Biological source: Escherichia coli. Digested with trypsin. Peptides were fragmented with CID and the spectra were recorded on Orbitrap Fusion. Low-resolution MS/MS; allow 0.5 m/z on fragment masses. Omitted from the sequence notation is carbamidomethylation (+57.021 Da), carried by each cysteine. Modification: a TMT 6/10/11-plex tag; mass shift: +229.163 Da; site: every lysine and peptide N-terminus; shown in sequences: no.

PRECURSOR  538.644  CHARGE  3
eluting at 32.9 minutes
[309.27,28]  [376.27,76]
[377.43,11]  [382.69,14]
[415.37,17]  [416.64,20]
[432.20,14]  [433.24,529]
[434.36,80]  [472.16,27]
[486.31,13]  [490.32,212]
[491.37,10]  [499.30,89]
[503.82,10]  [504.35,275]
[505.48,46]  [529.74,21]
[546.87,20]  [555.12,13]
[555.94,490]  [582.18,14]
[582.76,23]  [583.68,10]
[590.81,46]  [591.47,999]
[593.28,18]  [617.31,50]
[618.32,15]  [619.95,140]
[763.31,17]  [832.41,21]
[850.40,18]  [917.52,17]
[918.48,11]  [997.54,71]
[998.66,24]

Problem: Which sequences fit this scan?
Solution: FSNGGASFIAGK
Est. probability: 99%

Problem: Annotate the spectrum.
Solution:
- y4++, 309.27
- y1, 376.27
- y1 isotope, 377.43
- b7-H2O++, 416.64
- y2, 433.24
- y2 isotope, 434.36
- y8++ or b8-H2O++, 490.32
- b8++, 499.30
- y3, 504.35
- y3 isotope, 505.48
- b9++, 555.94
- b10++, 591.47
- b11++, 619.95
- b7-H2O, 832.41
- b7, 850.40
- b8, 997.54
- b8 isotope, 998.66